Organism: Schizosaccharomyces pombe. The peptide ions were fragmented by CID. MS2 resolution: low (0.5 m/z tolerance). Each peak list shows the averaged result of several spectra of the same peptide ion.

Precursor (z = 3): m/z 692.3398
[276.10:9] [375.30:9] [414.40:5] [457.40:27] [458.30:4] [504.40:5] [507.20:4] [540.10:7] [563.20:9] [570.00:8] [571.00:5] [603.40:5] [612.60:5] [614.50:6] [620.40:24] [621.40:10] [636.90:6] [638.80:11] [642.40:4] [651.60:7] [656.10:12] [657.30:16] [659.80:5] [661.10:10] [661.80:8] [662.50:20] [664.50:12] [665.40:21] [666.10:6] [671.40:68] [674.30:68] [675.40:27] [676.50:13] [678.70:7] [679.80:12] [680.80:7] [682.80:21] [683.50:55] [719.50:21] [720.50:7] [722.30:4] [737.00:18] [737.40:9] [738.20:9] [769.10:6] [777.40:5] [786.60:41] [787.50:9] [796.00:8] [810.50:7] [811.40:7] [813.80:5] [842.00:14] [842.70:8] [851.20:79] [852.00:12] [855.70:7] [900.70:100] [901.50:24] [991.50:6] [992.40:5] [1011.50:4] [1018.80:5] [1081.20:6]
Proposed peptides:
1. M(ox)KVEVC(cam)SFSGSKVYPGAGR | 99%
PTMs: oxidation on M1 and carbamidomethylation on C6
Molecular formula: C89H143N25O28S2
Explained intensity: 40%
Bonds covered: 10 of 18
Stretches of unproven order: M1-K2, S7-F8, G10-K12, P15-R19
Marked peaks:
ion	m/z
y17++	900.70
y16++	851.20
y15++	786.60
y5	457.40
y6	620.40
y7	719.50
y14++	737.00
y13++	657.30
y16-H2O++	842.00
y6 isotope	621.40
b2	276.10
b3	375.30
y11++	540.10
y7 isotope	720.50
y10	991.50
b4	504.40
y5 isotope	458.30